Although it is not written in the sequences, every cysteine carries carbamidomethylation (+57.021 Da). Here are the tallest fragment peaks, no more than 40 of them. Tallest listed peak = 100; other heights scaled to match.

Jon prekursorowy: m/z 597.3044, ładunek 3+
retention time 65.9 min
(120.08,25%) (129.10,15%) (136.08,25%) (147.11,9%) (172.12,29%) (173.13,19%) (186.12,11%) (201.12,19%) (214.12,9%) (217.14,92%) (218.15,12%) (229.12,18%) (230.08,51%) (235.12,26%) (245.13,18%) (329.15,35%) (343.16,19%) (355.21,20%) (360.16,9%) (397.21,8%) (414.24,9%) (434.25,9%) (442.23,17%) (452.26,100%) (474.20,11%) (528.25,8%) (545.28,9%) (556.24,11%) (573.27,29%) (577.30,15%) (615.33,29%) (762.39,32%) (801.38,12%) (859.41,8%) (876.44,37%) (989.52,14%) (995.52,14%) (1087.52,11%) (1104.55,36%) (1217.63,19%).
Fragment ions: y1 at 147.11 | y2 at 218.15 | y3 at 355.21 | y4 at 452.26 | y5 at 615.33 | y6 at 762.39 | y7 at 876.44 | y8 at 989.52 | y9 at 1104.55 | y10 at 1217.63 | b2 at 245.13 | b3 at 360.16 | b4 at 474.20 | b5 at 573.27 | b7 at 801.38 | y1-H2O at 129.10 | y2-NH3 at 201.12 | y4-H2O at 434.25 | y7-NH3 at 859.41 | y9-NH3 at 1087.52 | b5-NH3 at 556.24 | a2 at 217.14 | a5 at 545.28 | internal-NV-CO at 186.12 | internal-NV at 214.12 | internal-LD at 229.12 | internal-DN at 230.08 | internal-PH at 235.12 | internal-DNV at 329.15 | internal-LDN at 343.16 | internal-LDNV at 442.23 | imm F at 120.08 | imm Y at 136.08
Sequence: MLDNVIDLNFYPHAK
Confidence: very strong, 99%
Calculated mass: 1788.8869 Da; Precursor error: +2.5 ppm; Bonds covered: 13 of 14; Residues whose order the peaks leave open: M1-L2

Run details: Species in the dataset: Sulfurospirillum multivorans and Sulfurospirillum cavolei NBRC 109482. Recorded for this sample: material: cells; extract: crude extract, short SDS gel cleanup. The peptides come from proteins digested with trypsin. Recorded with HCD fragmentation (instrument: Orbitrap Fusion).